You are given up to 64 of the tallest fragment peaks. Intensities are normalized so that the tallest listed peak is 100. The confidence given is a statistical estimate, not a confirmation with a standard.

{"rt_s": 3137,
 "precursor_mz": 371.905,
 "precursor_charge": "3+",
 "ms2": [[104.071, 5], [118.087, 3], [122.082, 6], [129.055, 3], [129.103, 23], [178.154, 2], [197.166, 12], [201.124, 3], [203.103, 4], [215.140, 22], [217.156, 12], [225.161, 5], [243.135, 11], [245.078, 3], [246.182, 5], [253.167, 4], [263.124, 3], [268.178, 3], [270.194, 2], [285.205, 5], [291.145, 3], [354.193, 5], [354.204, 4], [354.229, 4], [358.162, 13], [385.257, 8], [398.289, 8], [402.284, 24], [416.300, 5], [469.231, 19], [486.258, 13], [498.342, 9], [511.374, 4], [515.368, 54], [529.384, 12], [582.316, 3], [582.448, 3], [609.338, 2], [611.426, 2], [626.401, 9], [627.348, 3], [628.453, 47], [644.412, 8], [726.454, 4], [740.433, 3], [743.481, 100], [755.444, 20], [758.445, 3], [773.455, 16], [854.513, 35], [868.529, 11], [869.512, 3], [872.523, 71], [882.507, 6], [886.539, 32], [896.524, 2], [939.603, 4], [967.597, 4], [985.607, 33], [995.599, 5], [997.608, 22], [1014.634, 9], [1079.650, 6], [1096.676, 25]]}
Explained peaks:
y6+	743.481
y7+	872.523
y4+	515.368
y5+	628.453
y7-H2O+	854.513
y8+	985.607
y3+	402.284
internal-LE-CO	215.140
b4-NH3+	469.231
internal-LED	358.162
b4+	486.258
b7+	868.529
internal-LE	243.135
y4-NH3+	498.342
y3-NH3+	385.257
internal-LRK	398.289
b2-NH3+	225.161
y2+	246.182
internal-RK	285.205
internal-LLRK	511.374
y6-NH3+	726.454
y8-H2O+	967.597
b3-NH3+	354.204
internal-ED	245.078
y1+	118.087
b5-NH3+	582.316
y5-NH3+	611.426
internal-LR	270.194
ID: KLEDLLRKV
Match probability: 99%
Molecular formula: C50H92N14O14; Calculated mass: 1112.6917 Da; Intensity explained: 64%; Bond coverage: 8 of 8; Protein match: X-ray repair cross-complementing protein 6 (XRCC6, P12956); Location: 238-246; Species: Homo sapiens

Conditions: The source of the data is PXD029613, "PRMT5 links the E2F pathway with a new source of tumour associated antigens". This sample is of Homo sapiens origin. Experimental condition: strain: HCT116; material: colon cancer cells. No digest: the peptides were measured without adding a protease. Acquisition instrument: Orbitrap Fusion Lumos.